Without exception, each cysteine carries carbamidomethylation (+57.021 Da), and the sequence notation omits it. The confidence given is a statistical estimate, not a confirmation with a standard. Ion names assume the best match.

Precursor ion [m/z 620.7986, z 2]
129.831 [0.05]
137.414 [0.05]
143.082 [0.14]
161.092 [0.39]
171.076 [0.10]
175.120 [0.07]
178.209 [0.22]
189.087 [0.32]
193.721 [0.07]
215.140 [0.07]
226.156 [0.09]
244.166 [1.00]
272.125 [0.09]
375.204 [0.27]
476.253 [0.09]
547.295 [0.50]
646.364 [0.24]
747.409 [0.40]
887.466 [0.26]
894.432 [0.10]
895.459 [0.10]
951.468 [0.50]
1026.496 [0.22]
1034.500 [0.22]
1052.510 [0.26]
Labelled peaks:
- a2, 161.09
- b2-H2O, 171.08
- b2, 189.09
- y2-H2O, 226.16
- y2, 244.17
- b3-H2O, 272.13
- y3, 375.20
- y4, 476.25
- y5, 547.30
- y6, 646.36
- y7, 747.41
- y9-CH4SO, 887.47
- y8, 894.43
- y9, 951.47
- y10-H2O, 1034.50
- y10, 1052.51
Interpretation: TSTGM[Oxidation]TVATMPK, probability 0.99
Modified residues: oxidation on M5; Chemical formula: C50H89N13O19S2; Theoretical neutral mass: 1239.5839 Da; Measured neutral mass: 1239.583 Da; Stretches of unproven order: T1-S2, P11-K12

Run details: The study's record names Spodoptera frugiperda and Trichoplusia ni. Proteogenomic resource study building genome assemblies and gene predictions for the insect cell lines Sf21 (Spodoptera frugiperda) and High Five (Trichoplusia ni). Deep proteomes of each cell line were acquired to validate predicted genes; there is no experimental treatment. The sample: strain: High Five; material: cells; extract: tryptic peptides, high pH reversed-phase prefractionated; method: MaxQuant Andromeda peak list, HCD FTMS. The peptides come from proteins digested with trypsin. These are deconvoluted peaks, so an ion of higher charge, the precursor included, can appear at its 1+ m/z.